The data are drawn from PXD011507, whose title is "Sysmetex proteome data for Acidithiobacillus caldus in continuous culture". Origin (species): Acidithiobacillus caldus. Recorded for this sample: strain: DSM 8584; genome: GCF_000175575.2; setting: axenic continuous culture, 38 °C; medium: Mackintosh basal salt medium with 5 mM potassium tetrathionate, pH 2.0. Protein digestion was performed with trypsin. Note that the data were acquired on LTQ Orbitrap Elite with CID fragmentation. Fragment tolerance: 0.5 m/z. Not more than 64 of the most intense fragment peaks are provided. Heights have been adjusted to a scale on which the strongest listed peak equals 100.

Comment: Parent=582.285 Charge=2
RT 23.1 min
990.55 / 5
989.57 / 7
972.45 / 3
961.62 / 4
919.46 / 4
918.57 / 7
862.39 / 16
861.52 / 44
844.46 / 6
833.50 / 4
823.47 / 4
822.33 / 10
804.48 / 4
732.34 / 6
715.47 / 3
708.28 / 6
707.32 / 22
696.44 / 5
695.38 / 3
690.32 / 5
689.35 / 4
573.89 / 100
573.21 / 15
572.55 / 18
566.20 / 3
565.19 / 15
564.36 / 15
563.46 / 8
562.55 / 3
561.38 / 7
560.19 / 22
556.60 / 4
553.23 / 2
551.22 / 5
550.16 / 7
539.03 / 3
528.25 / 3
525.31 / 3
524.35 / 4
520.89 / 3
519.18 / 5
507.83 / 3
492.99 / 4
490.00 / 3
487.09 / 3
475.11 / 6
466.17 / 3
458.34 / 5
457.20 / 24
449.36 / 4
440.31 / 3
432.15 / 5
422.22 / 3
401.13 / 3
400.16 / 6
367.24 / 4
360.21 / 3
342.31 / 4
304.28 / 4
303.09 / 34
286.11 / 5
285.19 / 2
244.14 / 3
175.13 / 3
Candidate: NARDQFEQR (confident)
PTMs: none
Molecular formula: C47H74N18O17
Theoretical neutral mass: 1162.5479 Da
Backbone bonds with an ion: 5 of 8
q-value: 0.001
Source protein: Small ribosomal subunit protein uS10 (rpsJ, A0A1E7YQP5)
Organism: Acidithiobacillus caldus
Measured neutral mass: 1162.555 Da
Peak assignments:
861.52  b7+
303.09  y2+
457.20  b4+
707.32  y5+
862.39  b7+ iso1
573.21  precursor-H2O++
822.33  y6+
989.57  b8+
732.34  b6+
708.28  y5+ iso1
286.11  y2-NH3+
458.34  b4+ iso1
432.15  y3+
690.32  y5-NH3+
990.55  b8+ iso1
342.31  b3+
823.47  y6+ iso1
689.35  y5-H2O+
972.45  b8-NH3+
175.13  y1+
285.19  y2-H2O+